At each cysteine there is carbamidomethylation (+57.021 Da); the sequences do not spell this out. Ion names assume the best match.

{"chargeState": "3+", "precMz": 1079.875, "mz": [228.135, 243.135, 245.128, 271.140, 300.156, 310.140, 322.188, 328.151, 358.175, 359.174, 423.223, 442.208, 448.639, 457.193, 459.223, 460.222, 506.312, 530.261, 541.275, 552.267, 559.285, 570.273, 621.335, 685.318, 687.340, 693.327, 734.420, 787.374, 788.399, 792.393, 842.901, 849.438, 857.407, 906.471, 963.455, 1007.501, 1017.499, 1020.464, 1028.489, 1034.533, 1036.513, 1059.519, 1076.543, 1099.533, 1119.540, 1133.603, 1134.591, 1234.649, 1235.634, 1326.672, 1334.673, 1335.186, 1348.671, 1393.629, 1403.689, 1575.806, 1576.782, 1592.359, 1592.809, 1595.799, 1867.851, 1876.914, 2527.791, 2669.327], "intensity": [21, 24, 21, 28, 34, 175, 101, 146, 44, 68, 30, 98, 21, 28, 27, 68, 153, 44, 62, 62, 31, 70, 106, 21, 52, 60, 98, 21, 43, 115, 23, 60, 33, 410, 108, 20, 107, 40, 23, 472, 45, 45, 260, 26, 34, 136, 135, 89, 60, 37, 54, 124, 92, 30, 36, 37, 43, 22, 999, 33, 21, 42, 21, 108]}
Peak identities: 322.188 -> y2+ | 506.312 -> y4+ | 621.335 -> y5+ | 734.420 -> y6+ | 849.438 -> y7+ | 906.471 -> y8+ | 1034.533 -> y9+ | 1133.603 -> y10+ | 1234.649 -> y11+ | 1348.671 -> y12+ | 1592.809 -> y14+ | 1334.673 -> y24++ | 243.135 -> b2+ | 570.273 -> b5+ | 1028.489 -> b9+ | 1099.533 -> b10+ | 1017.499 -> y9-NH3+ | 1575.806 -> y14-NH3+ | 788.399 -> y14-NH3++ | 423.223 -> b4-H2O+ | 552.267 -> b5-H2O+ | 228.135 -> internal NL | 245.128 -> internal PF | 271.140 -> internal VGN | 300.156 -> internal IDA | 310.140 -> internal PTE-H2O | 328.151 -> internal PTE | 358.175 -> internal PPY | 359.174 -> internal PFN | 459.223 -> internal PPYT | 460.222 -> internal PFNT | 530.261 -> internal PPYTA | 559.285 -> internal PFNTV | 685.318 -> internal PTEPPY | 693.327 -> internal PPYTAY | 1335.186 -> y24++ iso1
Potential peptides:
1. ELPTEPPYTAYVGNLPFNTVQGDIDAIFR, 99%
Modifications: none; Bond coverage: 15 of 28; Protein: Eukaryotic translation initiation factor 4H (eif4h, A0A0R4IG09); Order not fixed by the main ion series: E1-L2, P3-E5, P6-T9, Y11-L15, P16-F17, A26-I27, F28-R29

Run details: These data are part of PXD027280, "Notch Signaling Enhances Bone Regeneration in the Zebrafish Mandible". Taxonomy: Danio rerio. Sample details: material: regenerating mandible tissue. Protease used: trypsin. For these measurements the instrument was Q Exactive HF. Where isotope peaks gave a fragment's charge, it was converted to its singly charged m/z.